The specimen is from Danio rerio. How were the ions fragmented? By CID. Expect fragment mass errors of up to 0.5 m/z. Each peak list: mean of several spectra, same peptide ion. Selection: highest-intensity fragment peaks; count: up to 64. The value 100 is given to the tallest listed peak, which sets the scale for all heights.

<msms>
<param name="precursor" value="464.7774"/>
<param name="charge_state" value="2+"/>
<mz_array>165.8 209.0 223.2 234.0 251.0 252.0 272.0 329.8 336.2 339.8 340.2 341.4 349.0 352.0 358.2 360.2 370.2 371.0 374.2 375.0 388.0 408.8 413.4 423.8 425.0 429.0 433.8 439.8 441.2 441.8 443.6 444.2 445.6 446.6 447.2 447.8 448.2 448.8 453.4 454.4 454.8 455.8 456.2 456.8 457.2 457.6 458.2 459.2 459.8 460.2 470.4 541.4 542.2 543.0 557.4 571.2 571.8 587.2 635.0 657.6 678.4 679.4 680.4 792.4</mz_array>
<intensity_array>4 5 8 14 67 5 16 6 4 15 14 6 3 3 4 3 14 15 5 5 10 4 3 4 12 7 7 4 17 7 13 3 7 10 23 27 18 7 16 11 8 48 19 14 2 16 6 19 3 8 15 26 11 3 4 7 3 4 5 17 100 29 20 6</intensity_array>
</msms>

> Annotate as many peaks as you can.
m/z 272.0: y(2)
m/z 470.4: y(4)
m/z 541.4: y(5)
m/z 678.4: y(6)
m/z 339.8: y(6)(2+)
m/z 251.0: b(2)
m/z 388.0: b(3)
m/z 459.2: b(4)
m/z 370.2: b(3)-H2O
m/z 441.2: b(4)-H2O
m/z 223.2: a(2)
m/z 360.2: a(3)
m/z 455.8: precursor-H2O(2+)
m/z 679.4: y(6) isotope

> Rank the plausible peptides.
IHHAVVPR
Assignment confidence: firm, 98%

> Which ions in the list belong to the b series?
b2, b3 and b4.